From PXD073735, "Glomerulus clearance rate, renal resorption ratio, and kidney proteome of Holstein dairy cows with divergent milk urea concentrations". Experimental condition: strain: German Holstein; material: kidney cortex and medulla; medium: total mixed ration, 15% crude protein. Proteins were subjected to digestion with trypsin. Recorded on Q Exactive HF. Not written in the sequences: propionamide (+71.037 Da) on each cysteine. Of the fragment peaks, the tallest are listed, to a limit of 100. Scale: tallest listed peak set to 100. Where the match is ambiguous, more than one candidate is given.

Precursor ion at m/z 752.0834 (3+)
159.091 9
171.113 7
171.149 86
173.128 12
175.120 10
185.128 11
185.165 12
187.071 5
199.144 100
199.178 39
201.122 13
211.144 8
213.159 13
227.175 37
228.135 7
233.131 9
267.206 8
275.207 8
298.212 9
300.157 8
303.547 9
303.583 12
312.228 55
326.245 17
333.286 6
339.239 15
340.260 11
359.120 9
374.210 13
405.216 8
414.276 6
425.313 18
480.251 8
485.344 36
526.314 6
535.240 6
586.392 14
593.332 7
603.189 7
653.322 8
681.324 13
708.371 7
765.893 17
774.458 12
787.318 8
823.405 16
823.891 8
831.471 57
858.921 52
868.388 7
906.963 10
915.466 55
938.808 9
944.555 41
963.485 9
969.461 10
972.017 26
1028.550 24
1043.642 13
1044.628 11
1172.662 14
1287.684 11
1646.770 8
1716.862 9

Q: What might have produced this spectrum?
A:
1) VVLLLADDQDEVLGGMTPLKK | 0.99

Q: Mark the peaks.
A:
199.144: b_2
171.149: a_2
831.471: y_8
312.228: b_3
915.466: y_17++
858.921: y_16++
944.555: y_9
199.178: LL-CO internal
227.175: LL internal
485.344: y_4
972.017: y_18++
1028.550: y_19++
425.313: b_4
326.245: VLL internal
765.893: y_14++
823.405: y_15++
339.239: PLK internal
586.392: y_5
1172.662: y_11
1043.642: y_10
213.159: VL internal
774.458: y_7
185.165: VL-CO internal
1287.684: y_12
340.260: LLL internal
185.128: LA internal
906.963: y_17-NH3++
359.120: DDQ internal
298.212: LLA internal
963.485: y_18-NH3++
1716.862: y_16
211.144: PL internal
275.207: y_2
708.371: y_13++
171.113: LG internal
228.135: LGG internal
187.071: AD internal

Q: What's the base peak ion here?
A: m/z 199.144 is b_2: the first 2 residues (VV), charge 1+.